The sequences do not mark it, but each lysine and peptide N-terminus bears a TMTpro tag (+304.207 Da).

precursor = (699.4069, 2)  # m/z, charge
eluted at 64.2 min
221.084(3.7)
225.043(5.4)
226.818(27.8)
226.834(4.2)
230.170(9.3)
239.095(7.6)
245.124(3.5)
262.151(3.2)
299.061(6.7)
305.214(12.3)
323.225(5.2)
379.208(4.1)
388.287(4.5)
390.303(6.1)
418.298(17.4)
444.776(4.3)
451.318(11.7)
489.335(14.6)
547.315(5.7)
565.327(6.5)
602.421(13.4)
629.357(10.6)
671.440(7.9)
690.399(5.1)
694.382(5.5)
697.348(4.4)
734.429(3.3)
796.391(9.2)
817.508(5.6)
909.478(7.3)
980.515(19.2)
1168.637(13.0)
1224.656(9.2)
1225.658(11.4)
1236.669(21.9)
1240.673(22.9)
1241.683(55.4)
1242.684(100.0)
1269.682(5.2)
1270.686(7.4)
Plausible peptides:
1. LAISQATFSR [99%]
Calculated mass: 1396.7999 Da; Share of listed intensity explained: 25%; Observed mass: 1396.799 Da
Explained peaks:
* 245.124 = y2-NH3
* 262.151 = y2
* 305.214 = tag ion
* 390.303 = a1
* 418.298 = b1
* 489.335 = b2
* 602.421 = b3
* 671.440 = b4-H2O
* 690.399 = p-H2O^2
* 796.391 = y7
* 817.508 = b5
* 909.478 = y8
* 980.515 = y9

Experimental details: The digest was prepared with trypsin. Which instrument? Orbitrap Fusion Lumos.